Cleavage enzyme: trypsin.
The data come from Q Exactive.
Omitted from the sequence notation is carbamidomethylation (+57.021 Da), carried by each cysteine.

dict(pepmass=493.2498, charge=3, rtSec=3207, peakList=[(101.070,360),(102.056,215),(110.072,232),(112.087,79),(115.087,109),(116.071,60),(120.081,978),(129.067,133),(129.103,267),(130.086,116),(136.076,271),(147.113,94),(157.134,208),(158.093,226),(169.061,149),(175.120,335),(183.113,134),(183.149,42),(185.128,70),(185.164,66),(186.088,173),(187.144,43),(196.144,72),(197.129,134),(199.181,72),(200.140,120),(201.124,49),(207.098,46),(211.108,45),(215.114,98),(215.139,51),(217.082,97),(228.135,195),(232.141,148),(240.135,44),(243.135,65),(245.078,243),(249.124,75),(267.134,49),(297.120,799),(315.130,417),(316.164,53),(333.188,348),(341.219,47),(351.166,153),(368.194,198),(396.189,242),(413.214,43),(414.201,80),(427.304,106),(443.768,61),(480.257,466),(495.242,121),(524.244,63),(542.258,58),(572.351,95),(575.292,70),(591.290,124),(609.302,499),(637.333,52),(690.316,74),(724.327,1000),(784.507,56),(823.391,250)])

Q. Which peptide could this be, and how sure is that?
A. EGQVQIVDEFTGR
Match probability: 99%
Alternatives: none

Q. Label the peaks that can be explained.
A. y1 (175.120) | y2 (232.141) | y3 (333.188) | y4 (480.257) | y5 (609.302) | y6 (724.327) | y7 (823.391) | b3 (315.130) | b4 (414.201) | b5 (542.258) | y1-NH3 (158.093) | y2-NH3 (215.114) | y3-NH3 (316.164) | y5-H2O (591.290) | b2-H2O (169.061) | b3-H2O (297.120) | b4-H2O (396.189) | b5-H2O (524.244) | b6-H2O (637.333) | a1 (102.056) | internal-GQ (186.088) | internal-QV-CO (200.140) | internal-DE-CO (217.082) | internal-QV (228.135) | internal-DE (245.078) | internal-FT (249.124) | internal-VQI (341.219) | internal-GQVQ (413.214) | immonium Q (101.070) | immonium R-NH3 (112.087) | immonium F (120.081)

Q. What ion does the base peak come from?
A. The signal at m/z 724.327 corresponds to y6, namely the last 6 residues (DEFTGR), charge 1+.

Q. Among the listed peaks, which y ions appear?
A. y1, y2, y3, y4, y5, y6 and y7.